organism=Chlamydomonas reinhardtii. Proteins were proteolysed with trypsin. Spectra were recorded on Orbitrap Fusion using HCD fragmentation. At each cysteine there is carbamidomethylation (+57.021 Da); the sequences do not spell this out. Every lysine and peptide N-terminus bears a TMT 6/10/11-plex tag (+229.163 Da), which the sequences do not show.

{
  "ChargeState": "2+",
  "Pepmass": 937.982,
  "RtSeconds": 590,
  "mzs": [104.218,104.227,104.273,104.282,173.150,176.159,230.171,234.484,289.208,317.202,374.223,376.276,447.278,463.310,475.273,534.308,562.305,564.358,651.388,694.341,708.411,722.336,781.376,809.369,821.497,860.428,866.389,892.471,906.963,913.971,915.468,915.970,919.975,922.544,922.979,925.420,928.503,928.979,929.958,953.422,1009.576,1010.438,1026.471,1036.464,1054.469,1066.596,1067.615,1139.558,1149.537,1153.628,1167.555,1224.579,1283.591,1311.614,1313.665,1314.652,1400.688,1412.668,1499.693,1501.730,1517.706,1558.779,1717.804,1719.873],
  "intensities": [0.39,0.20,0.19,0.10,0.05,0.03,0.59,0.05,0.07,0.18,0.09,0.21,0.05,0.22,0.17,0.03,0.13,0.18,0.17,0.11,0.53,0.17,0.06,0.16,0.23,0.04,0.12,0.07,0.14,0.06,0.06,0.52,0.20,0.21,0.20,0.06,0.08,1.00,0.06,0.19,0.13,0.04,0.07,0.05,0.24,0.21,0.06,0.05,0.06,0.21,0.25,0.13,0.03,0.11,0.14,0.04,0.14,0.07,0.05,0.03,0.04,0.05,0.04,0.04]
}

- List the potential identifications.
  - SGTSCSGSTLGSTSK | confident, 99%

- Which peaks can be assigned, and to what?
  230.17 [intact tag]; 289.21 [a1]; 317.20 [b1]; 374.22 [b2]; 376.28 [y1]; 447.28 [a3]; 463.31 [y2]; 475.27 [b3]; 534.31 [a4]; 562.31 [b4]; 564.36 [y3]; 651.39 [y4]; 694.34 [a5]; 708.41 [y5]; 722.34 [b5]; 781.38 [a6]; 809.37 [b6]; 821.50 [y6]; 866.39 [b7]; 922.54 [y7]; 928.98 [prec-18^2+]; 953.42 [b8]; 1009.58 [y8]; 1026.47 [a9]; 1036.46 [b9-18]; 1054.47 [b9]; 1066.60 [y9]; 1139.56 [a10]; 1149.54 [b10-18]; 1153.63 [y10]; 1167.56 [b10]; 1224.58 [b11]; 1311.61 [b12]; 1313.67 [y11]; 1400.69 [y12]; 1412.67 [b13]; 1499.69 [b14]; 1501.73 [y13]